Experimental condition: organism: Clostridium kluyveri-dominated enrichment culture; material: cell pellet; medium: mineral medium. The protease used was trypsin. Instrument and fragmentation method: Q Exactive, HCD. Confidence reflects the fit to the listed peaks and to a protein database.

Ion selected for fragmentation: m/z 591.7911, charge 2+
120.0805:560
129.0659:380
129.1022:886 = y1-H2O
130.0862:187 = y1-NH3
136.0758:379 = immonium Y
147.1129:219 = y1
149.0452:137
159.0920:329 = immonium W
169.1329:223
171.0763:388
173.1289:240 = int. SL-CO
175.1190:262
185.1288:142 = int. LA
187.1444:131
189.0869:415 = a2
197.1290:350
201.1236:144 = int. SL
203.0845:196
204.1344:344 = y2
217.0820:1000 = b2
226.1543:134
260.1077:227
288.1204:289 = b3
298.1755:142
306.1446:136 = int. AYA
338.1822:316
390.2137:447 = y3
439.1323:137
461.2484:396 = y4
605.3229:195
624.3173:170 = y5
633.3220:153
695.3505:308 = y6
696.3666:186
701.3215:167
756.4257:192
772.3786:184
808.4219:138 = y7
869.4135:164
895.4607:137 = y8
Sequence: TDASLAYAWGK
P(correct): 0.99
Modified residues: none
Elemental formula: C54H79N13O17
Theoretical neutral mass: 1181.5717 Da
Matched intensity: 57%
Bonds covered: 9 of 10
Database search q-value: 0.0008
Precursor neutral mass: 1181.568 Da